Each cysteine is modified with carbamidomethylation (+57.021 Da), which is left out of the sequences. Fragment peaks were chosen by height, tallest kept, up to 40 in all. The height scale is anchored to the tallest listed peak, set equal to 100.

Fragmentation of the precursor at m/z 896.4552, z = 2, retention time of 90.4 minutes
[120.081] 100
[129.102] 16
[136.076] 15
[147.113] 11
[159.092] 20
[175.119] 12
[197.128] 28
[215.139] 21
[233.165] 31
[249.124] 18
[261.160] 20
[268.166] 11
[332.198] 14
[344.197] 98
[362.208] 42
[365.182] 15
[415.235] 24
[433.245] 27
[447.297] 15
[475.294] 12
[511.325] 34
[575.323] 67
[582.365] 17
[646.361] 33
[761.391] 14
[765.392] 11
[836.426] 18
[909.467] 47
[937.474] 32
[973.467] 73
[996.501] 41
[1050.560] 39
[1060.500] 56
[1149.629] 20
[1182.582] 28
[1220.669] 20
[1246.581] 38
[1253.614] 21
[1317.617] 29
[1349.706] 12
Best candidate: LTFIAWSPDDAPIM[+15.9949]AK (prob. 99%)
Elemental formula: C83H126N18O24S; Monoisotopic mass: 1790.8913 Da; Precursor error: +2.5 ppm; Backbone bonds with an ion: 11 of 15; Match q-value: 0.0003; Measured neutral mass: 1790.896 Da; Order taken from the database: L1-T2, P8-D9, P12-I13, M14-A15
Assigned peaks:
ion	m/z
imm(F)	120.081
y1-H2O	129.102
y1	147.113
imm(W)	159.092
b2-H2O	197.128
b2	215.139
internal FI-CO	233.165
internal TF	249.124
internal FI	261.160
internal FIA	332.198
b3-H2O	344.197
b3	362.208
y3	365.182
internal TFIA	433.245
a4	447.297
b4	475.294
y5-CH4SO	511.325
y5	575.323
y6-CH4SO	582.365
y6	646.361
y7	761.391
y9-CH4SO	909.467
y9	973.467
y10-CH4SO	996.501
y10	1060.500
y11-CH4SO	1182.582
y11	1246.581
y12-CH4SO	1253.614
y12	1317.617

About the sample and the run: The biological material was derived from Sporothrix sp. The digesting enzyme was trypsin. How were the spectra acquired? On Orbitrap Exploris 480, using HCD.